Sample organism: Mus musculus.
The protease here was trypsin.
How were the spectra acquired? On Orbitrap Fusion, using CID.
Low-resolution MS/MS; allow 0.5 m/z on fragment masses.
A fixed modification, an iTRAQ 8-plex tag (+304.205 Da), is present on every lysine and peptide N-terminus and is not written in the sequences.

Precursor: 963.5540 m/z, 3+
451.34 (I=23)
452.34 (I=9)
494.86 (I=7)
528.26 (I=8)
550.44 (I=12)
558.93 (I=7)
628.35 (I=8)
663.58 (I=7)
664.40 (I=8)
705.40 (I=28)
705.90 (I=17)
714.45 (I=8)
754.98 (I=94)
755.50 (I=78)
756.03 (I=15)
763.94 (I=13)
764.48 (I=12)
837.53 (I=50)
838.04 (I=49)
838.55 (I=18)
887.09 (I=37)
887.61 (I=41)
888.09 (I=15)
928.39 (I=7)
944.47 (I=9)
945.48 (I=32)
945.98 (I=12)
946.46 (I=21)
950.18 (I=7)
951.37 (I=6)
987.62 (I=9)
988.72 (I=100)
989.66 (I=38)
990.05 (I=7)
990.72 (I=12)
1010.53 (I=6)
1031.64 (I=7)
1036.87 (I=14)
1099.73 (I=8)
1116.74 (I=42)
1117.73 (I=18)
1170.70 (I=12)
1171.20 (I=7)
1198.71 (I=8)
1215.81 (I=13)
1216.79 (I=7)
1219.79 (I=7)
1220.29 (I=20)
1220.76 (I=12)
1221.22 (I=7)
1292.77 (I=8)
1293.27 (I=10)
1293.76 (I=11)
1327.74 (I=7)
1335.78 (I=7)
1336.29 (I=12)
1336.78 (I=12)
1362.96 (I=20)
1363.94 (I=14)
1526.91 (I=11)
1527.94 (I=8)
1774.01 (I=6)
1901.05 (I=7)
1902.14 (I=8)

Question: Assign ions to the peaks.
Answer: 451.34 [y1]; 494.86 [y6^2]; 550.44 [y2]; 558.93 [y7^2]; 628.35 [b10^2]; 663.58 [y3]; 705.40 [b12-H2O^2]; 714.45 [b12^2]; 754.98 [b13-H2O^2]; 763.94 [b13^2]; 837.53 [b14^2]; 887.09 [b15^2]; 988.72 [y6]; 989.66 [y6 13C]; 1010.53 [b7]; 1099.73 [y7-NH3]; 1116.74 [y7]; 1117.73 [y7 13C]; 1198.71 [b9]; 1215.81 [y8]; 1216.79 [y8 13C]; 1362.96 [y9]; 1363.94 [y9 13C]; 1526.91 [b13]; 1527.94 [b13 13C]; 1901.05 [b16]; 1902.14 [b16 13C]

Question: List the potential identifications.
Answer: FLFGGLAGMGATVFVQPLDLVK (0.99)

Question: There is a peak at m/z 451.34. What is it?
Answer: What appears at m/z 451.34 is y1, namely the last residue (K), charge 1+.